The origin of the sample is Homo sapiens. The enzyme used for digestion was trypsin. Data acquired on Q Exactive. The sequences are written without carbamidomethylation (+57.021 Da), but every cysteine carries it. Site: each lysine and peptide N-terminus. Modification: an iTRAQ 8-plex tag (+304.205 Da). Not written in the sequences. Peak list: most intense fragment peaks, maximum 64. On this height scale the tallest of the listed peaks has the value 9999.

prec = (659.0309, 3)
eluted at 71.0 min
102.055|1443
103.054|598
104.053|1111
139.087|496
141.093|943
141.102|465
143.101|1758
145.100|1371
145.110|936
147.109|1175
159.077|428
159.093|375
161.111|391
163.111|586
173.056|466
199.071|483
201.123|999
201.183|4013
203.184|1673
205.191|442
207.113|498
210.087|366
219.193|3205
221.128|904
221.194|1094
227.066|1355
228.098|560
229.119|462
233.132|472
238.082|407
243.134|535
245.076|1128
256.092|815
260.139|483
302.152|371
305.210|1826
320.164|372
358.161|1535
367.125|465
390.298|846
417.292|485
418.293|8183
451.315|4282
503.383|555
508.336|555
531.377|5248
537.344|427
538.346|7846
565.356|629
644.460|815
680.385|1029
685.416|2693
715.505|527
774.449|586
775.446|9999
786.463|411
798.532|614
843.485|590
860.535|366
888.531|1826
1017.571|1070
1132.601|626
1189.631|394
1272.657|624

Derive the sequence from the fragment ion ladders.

A neutral mass of 1974.071 Da follows from the precursor at m/z 659.0309 with charge 3+.

y series, read from the C-terminus, starting from water plus a proton (19.018):
y1 451.315: +432.297 = K(+304.21)
y2 538.346: +87.031 = S
y3 685.416: +147.070 = F
y4 786.463: +101.047 = T
y5 843.485: +57.022 = G
MH+ exceeds the last y ion by 1131.59, corresponding to a gap, left open

The b series goes from the N-terminus, and its starting value is a proton (1.007):
b1 418.293: +417.286 = L/I with the terminal +304.21
b2 531.377: +113.084 = L/I
b4 775.446: +244.069 = tentatively D + E, or M(+15.99) + P, order unknown
b5 888.531: +113.085 = L/I
b6 1017.571: +129.040 = E
b7 1132.601: +115.030 = D
b8 1189.631: +57.030 = G

Together the steps give LL[244.069 Da]LEDGTFSK, with each open stretch written as its mass. L = Leu or Ile.

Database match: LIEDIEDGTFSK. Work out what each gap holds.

244.069 Da is ED, whose residues add up to 244.070.
Its calculated mass is 1974.077 Da, and the precursor gives 1974.071.

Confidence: near certain
Peak labels:
* 102.055 = imm. E
* 159.077 = int GT
* 173.056 = int DG
* 201.123 = int DI-CO
* 227.066 = int ED-H2O
* 229.119 = int DI
* 243.134 = int IE
* 245.076 = int ED
* 305.210 = tag ion
* 358.161 = int IED
* 390.298 = a(1)
* 418.293 = b(1)
* 451.315 = y(1)
* 503.383 = a(2)
* 531.377 = b(2)
* 538.346 = y(2)
* 685.416 = y(3)
* 775.446 = b(4)
* 786.463 = y(4)
* 843.485 = y(5)
* 860.535 = a(5)
* 888.531 = b(5)
* 1017.571 = b(6)
* 1132.601 = b(7)
* 1189.631 = b(8)
* 1272.657 = b(9)-H2O